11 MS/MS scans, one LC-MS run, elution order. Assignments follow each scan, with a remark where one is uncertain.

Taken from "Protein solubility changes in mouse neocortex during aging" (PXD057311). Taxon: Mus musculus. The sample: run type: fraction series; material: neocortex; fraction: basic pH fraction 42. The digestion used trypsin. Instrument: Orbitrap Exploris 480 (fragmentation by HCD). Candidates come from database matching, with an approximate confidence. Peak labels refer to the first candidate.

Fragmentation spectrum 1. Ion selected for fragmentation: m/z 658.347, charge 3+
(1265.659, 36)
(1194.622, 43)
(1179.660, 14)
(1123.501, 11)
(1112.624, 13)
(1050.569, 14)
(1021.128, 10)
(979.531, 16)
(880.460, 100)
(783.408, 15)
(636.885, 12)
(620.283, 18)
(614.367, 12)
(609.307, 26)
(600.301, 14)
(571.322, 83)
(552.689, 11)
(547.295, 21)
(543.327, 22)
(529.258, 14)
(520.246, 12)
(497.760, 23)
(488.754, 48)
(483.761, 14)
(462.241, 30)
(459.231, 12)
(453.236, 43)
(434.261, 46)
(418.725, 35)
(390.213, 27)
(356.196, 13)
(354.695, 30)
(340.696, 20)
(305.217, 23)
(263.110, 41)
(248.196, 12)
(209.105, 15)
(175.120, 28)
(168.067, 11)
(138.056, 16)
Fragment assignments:
* 175.120 = y1
* 209.105 = int(HA)
* 305.217 = whole tag
* 354.695 = b3^2+
* 390.213 = b4^2+
* 418.725 = b5^2+
* 434.261 = b1
* 453.236 = b6-H2O^2+
* 462.241 = b6^2+
* 488.754 = b7-H2O^2+
* 497.760 = b7^2+
* 520.246 = int(PSTYA)
* 543.327 = a2
* 547.295 = b8^2+
* 571.322 = b2
* 783.408 = y7
* 880.460 = y8
* 979.531 = y9
* 1050.569 = y10
* 1194.622 = y12
* 1265.659 = y13
ID: (+304.21)-EHHAGSAVPSTYAVSR
Reliability: 99%
Species: Mus musculus; Measured neutral mass: 1972.019 Da

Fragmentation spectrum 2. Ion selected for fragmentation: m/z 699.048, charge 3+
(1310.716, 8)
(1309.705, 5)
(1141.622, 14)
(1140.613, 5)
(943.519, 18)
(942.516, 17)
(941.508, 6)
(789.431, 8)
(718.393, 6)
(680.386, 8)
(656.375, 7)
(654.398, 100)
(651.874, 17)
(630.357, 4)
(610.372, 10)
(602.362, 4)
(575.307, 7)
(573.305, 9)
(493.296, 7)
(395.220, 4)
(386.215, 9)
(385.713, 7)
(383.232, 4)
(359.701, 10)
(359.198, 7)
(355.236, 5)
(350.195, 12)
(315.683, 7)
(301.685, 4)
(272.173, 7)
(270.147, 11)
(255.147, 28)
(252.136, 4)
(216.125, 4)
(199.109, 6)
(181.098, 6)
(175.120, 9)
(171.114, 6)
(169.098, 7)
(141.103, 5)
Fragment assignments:
* 175.120 = y1
* 315.683 = b3^2+
* 350.195 = b4-H2O^2+
* 359.198 = b4^2+
* 385.713 = b5-H2O^2+
* 493.296 = b2
* 573.305 = y5
* 602.362 = a3
* 630.357 = b3
* 941.508 = y9
ID: (+304.21)-STHSAPAPTPTAVPEATR
Reliability: 90%
Species: Mus musculus; Measured neutral mass: 2094.122 Da

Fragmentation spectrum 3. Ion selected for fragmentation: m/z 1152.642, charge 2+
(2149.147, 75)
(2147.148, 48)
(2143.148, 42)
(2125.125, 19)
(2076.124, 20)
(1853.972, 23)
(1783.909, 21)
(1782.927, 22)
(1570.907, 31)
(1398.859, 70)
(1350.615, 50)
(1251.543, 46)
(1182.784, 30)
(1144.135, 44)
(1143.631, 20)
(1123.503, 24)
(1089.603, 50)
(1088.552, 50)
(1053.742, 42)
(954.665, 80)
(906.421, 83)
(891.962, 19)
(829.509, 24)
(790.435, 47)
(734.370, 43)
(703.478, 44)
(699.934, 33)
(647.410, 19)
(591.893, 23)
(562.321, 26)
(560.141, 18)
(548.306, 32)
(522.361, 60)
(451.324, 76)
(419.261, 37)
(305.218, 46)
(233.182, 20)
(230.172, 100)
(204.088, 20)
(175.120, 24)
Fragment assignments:
* 305.218 = whole tag
* 419.261 = b1
* 451.324 = y1
* 522.361 = y2
* 548.306 = b2
* 647.410 = y6-H2O^2+
* 699.934 = y7^2+
* 734.370 = b4
* 891.962 = b11^2+
* 906.421 = b6
* 954.665 = y3
* 1053.742 = y4
* 1143.631 = p-H2O^2+
* 1144.135 = p-NH3^2+
* 1182.784 = y5
* 1251.543 = b9
* 1350.615 = b10
* 1398.859 = y7
* 1570.907 = y9
* 1782.927 = b11
* 1853.972 = b12
ID: (+304.21)-NEGEGDSEEVK(+304.21)AK(+304.21)
Reliability: 99%
Species: Mus musculus; Measured neutral mass: 2303.269 Da

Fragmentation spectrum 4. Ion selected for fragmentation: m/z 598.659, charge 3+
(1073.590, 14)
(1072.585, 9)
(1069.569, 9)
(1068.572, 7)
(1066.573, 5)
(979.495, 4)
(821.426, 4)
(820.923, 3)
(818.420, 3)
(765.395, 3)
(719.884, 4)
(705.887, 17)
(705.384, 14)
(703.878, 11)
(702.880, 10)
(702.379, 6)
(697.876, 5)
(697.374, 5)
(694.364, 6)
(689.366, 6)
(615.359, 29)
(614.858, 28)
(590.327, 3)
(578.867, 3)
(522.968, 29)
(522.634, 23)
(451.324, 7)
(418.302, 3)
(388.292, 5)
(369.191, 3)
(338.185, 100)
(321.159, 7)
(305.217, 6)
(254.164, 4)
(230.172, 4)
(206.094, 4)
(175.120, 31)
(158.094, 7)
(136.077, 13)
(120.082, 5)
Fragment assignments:
* 136.077 = Imm-Y
* 158.094 = y1-NH3
* 175.120 = y1
* 305.217 = whole tag
* 321.159 = y2-NH3
* 338.185 = y2
* 694.364 = y5
* 719.884 = b10-H2O^2+
* 765.395 = y6
ID: (+42.01)-ADPRDK(+304.21)ALQDYR
Reliability: 90%
Species: Mus musculus; Measured neutral mass: 1792.955 Da

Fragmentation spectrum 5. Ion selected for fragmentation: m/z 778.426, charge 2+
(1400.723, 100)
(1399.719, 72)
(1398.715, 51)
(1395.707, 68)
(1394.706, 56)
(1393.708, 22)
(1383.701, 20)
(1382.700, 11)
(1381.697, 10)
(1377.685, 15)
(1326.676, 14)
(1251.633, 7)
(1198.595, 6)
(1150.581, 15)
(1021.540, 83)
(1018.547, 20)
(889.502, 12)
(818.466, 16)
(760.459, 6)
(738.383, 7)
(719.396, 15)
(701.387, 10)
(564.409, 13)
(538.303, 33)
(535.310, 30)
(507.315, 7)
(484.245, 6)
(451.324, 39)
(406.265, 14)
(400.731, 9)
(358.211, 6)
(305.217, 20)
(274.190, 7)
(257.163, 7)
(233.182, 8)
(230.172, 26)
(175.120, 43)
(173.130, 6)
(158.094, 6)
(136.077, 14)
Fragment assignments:
* 136.077 = Imm-Y
* 158.094 = y1-NH3
* 175.120 = y1
* 257.163 = y2-NH3
* 274.190 = y2
* 305.217 = whole tag
* 358.211 = y3-NH3
* 406.265 = b1
* 484.245 = int(PSVAE)
* 507.315 = a2
* 535.310 = b2
* 538.303 = y4
* 701.387 = b4-H2O
* 719.396 = b4
* 738.383 = y6
* 818.466 = b5
* 889.502 = b6
* 1018.547 = b7
* 1021.540 = y9
* 1150.581 = y10
ID: (+304.21)-TEPSVAEYTVR
Reliability: 99%
Species: Mus musculus; Measured neutral mass: 1554.837 Da

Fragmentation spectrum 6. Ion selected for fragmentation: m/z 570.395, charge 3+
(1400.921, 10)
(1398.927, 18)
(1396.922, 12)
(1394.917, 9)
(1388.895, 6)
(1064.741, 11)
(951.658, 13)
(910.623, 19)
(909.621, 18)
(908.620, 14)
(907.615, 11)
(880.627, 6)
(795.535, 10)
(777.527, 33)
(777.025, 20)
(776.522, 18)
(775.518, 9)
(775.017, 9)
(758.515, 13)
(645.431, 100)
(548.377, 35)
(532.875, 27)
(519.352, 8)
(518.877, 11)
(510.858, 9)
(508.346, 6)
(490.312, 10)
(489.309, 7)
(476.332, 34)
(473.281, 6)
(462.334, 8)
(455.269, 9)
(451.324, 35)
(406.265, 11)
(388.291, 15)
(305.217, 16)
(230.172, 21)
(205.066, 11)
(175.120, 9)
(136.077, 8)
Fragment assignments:
* 305.217 = whole tag
* 406.265 = b1
* 451.324 = y1
* 476.332 = b3^2+
* 519.352 = b2
* 532.875 = b4^2+
* 548.377 = y2
* 645.431 = y3
* 758.515 = y4
* 951.658 = b3
* 1064.741 = b4
ID: (+304.21)-TIK(+304.21)IPPK(+304.21)
Reliability: 65%
Also possible: (+304.21)-TLK(+304.21)LPPK(+304.21) [35%]
Leucine and isoleucine cannot be told apart here.
Measured neutral mass: 1708.163 Da

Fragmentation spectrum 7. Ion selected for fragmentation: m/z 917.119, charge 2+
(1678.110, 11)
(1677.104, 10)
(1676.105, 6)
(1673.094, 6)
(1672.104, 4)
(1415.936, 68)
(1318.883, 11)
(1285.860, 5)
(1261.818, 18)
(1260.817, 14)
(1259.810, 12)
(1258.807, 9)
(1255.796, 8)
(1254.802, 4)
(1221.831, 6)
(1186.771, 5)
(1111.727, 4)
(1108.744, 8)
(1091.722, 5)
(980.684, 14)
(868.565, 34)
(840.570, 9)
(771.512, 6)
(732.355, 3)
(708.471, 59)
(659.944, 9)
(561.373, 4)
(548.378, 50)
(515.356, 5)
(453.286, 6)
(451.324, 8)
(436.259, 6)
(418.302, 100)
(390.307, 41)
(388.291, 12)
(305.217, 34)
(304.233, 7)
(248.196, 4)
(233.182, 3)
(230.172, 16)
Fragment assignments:
* 305.217 = whole tag
* 390.307 = a1
* 418.302 = b1
* 436.259 = int(PPIQ)
* 451.324 = y1
* 515.356 = b2
* 548.378 = y2
* 561.373 = int(QK(+304.21))
* 659.944 = y6^2+
* 708.471 = y7^2+
* 771.512 = int(PIQK(+304.21))
* 868.565 = int(PPIQK(+304.21))
* 980.684 = y3
* 1091.722 = y4-NH3
* 1108.744 = y4
* 1221.831 = y5
* 1285.860 = b6
* 1318.883 = y6
* 1415.936 = y7
ID: (+304.21)-LPPIQK(+304.21)PK(+304.21)
Reliability: 99%
Measured neutral mass: 1832.223 Da

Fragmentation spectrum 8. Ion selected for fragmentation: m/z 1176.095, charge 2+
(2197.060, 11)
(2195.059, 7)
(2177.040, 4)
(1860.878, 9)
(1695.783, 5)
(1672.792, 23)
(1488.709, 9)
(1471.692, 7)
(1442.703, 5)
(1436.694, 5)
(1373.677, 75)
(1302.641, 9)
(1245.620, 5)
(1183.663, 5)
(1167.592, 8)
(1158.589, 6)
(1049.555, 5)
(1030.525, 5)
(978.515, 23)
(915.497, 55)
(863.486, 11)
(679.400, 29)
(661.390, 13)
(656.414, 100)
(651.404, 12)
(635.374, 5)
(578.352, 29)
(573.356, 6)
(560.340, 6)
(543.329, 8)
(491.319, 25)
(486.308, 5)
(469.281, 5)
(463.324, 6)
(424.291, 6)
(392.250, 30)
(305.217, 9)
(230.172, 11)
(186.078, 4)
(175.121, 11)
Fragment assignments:
* 175.121 = y1
* 305.217 = whole tag
* 392.250 = b1
* 463.324 = a2
* 469.281 = y4-NH3
* 486.308 = y4
* 491.319 = b2
* 543.329 = y5
* 560.340 = b3-H2O
* 578.352 = b3
* 651.404 = a4
* 656.414 = y6
* 661.390 = b4-H2O
* 679.400 = b4
* 863.486 = b6
* 915.497 = y9
* 978.515 = b7
* 1030.525 = y10
* 1049.555 = b8
* 1158.589 = y11
* 1167.592 = p-NH3^2+
* 1245.620 = y12
* 1302.641 = y13
* 1373.677 = y14
* 1436.694 = b12
* 1488.709 = y15
* 1672.792 = y17
* 1695.783 = b15
* 1860.878 = y19
ID: (+304.21)-SVSTPSDAGSQDSGDLGPLTR
Reliability: 99%
Species: Mus musculus; Measured neutral mass: 2350.175 Da

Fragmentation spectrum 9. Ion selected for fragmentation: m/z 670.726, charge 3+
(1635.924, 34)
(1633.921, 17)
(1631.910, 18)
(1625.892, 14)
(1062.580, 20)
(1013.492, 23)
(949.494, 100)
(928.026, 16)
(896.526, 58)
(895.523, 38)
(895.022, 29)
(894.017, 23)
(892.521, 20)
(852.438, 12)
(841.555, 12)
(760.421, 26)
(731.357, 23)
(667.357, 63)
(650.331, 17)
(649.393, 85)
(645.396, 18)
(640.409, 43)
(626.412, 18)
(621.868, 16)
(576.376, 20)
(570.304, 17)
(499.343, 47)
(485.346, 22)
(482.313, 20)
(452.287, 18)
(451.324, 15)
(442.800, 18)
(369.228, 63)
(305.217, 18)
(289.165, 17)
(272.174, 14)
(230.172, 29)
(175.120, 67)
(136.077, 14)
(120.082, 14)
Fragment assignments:
* 120.082 = Imm-F
* 175.120 = y1
* 305.217 = whole tag
* 442.800 = b2^2+
* 452.287 = b1
* 499.343 = b3^2+
* 570.304 = y6-CH4SO
* 576.376 = b5^2+
* 640.409 = b6^2+
* 649.393 = p-CH4SO^3+
* 667.357 = y7-CH4SO
* 731.357 = y7
* 852.438 = y9-CH4SO
* 949.494 = y10-CH4SO
* 1013.492 = y10
* 1062.580 = y11-CH4SO
ID: (+304.21)-FK(+304.21)LPGQPPASM(+15.99)GR
Reliability: 99%
Species: Mus musculus; Measured neutral mass: 2009.156 Da

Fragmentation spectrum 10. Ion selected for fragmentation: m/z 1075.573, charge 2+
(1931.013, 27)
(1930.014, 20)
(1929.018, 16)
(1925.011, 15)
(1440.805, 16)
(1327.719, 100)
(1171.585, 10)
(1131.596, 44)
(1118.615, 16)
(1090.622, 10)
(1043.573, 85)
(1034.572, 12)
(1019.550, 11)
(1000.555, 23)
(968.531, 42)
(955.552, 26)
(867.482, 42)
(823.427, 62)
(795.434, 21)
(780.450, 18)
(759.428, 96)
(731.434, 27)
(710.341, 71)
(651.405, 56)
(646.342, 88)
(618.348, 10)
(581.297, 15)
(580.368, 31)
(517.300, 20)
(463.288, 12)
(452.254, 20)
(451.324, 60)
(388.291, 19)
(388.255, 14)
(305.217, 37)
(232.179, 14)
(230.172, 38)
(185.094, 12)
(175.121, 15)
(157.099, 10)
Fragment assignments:
* 305.217 = whole tag
* 451.324 = y1
* 452.254 = b1
* 517.300 = b2-CH4SO
* 580.368 = y2
* 581.297 = b2
* 646.342 = b3-CH4SO
* 651.405 = y3
* 710.341 = b3
* 759.428 = b4-CH4SO
* 780.450 = y4
* 795.434 = a4
* 823.427 = b4
* 867.482 = y5
* 955.552 = b6-CH4SO
* 968.531 = y6
* 1019.550 = b6
* 1043.573 = p-CH4SO^2+
* 1118.615 = b7-CH4SO
* 1131.596 = y7
* 1327.719 = y9
* 1440.805 = y10
ID: (+304.21)-M(+15.99)EELPVYTSEAEK(+304.21)
Reliability: 99%
Species: Mus musculus; Measured neutral mass: 2149.131 Da

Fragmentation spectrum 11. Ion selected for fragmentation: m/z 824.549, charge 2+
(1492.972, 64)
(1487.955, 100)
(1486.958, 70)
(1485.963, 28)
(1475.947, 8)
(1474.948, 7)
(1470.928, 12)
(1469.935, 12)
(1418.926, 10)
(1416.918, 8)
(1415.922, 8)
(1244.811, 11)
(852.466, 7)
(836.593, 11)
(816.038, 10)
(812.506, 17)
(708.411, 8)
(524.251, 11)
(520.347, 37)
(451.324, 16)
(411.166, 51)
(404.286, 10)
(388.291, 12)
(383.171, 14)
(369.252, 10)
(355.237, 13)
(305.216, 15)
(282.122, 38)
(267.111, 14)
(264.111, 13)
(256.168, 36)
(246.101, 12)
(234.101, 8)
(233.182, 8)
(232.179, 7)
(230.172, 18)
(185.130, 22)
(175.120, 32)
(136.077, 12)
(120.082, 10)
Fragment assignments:
* 175.120 = y1
* 305.216 = whole tag
* 404.286 = b1
* 812.506 = y7
* 816.038 = p-NH3^2+
* 836.593 = b2
* 1244.811 = y8
ID: (+304.21)-VK(+304.21)PLLNSIR
Reliability: 90%
Species: Mus musculus; Measured neutral mass: 1647.083 Da